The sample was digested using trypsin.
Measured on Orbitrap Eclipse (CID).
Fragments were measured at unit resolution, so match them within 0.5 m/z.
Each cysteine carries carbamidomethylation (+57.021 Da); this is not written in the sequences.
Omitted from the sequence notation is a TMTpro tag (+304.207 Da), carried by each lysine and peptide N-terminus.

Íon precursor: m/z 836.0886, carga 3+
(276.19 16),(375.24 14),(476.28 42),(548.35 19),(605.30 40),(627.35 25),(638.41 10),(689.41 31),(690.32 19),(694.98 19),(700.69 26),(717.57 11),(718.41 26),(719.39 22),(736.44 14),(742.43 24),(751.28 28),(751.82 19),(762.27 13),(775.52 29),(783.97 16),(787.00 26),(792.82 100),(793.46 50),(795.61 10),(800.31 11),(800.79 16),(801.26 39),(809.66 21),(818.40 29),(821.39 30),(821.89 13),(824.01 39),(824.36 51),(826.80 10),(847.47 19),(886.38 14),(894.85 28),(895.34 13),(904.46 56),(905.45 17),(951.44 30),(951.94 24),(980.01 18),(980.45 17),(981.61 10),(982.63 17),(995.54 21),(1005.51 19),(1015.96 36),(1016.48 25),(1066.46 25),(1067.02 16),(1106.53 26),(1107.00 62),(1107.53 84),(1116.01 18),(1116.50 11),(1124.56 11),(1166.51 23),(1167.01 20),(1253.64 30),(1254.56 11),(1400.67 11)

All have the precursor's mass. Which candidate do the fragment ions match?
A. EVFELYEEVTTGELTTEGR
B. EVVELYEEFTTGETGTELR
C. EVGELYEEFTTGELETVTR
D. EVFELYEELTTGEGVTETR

It is C, EVGELYEEFTTGELETVTR. Compare the matched b and y ions: 2 for A, 1 for B, 16 for C and 4 for D.

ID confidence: almost certain, 99%
Fragment ions: [(276.19, "y2"), (375.24, "y3"), (476.28, "y4"), (605.30, "y5"), (627.35, "y11(2+)"), (718.41, "y6"), (742.43, "b10-H2O(2+)"), (751.28, "b10(2+)"), (792.82, "b11-H2O(2+)"), (821.39, "b12-H2O(2+)"), (847.47, "y7"), (894.85, "b13(2+) or y15(2+)"), (904.46, "y8"), (905.45, "y8 13C"), (951.44, "b14(2+)"), (995.54, "b6"), (1005.51, "y9"), (1015.96, "b15(2+)"), (1066.46, "b16(2+)"), (1106.53, "y10 or b7-H2O"), (1107.00, "b17-H2O(2+)"), (1116.01, "b17(2+)"), (1124.56, "b7"), (1166.51, "b18(2+)"), (1253.64, "y11 or b8"), (1400.67, "b9")]